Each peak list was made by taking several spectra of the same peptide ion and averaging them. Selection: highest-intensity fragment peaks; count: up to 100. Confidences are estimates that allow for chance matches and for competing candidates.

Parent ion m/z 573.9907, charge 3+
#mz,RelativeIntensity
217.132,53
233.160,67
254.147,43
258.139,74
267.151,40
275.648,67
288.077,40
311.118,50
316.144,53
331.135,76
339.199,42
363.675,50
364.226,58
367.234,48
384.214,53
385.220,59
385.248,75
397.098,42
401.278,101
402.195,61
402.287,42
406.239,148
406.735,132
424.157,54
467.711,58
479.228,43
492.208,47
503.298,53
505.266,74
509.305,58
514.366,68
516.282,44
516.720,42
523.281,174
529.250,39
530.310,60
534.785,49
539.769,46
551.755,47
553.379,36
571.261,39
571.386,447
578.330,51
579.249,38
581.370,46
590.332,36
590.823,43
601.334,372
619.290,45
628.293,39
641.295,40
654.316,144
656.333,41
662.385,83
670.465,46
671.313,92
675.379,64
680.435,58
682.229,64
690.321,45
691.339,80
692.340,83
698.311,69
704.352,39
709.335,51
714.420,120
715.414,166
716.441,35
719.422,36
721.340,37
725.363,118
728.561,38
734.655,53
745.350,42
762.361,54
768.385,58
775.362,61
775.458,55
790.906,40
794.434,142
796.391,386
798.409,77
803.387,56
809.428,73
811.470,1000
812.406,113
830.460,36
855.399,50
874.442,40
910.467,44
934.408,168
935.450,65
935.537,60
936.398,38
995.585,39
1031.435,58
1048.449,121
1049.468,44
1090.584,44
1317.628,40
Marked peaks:
ion	m/z
y7+	811.470
b8+	796.391
y5+	601.334
b5+	523.281
y7++	406.239
b6+	654.316
y7-NH3+	794.434
y7++ 13C	406.735
y6+	714.420
b7+	725.363
internal-QMA	331.135
b5-H2O+	505.266
internal-PLGLQ	509.305
y11-NH3++	590.823
a3+	254.147
internal-PIQ	339.199
y9+	995.585
Candidate: PSPIQMAAIPLGLQQR (90%)
Calculated monoisotopic mass: 1718.9502 Da
Order not shown by the fragments: P1-Q5, G12-R16

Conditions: The sample analysed here came from Zea mays. MS/MS fragmentation: CID.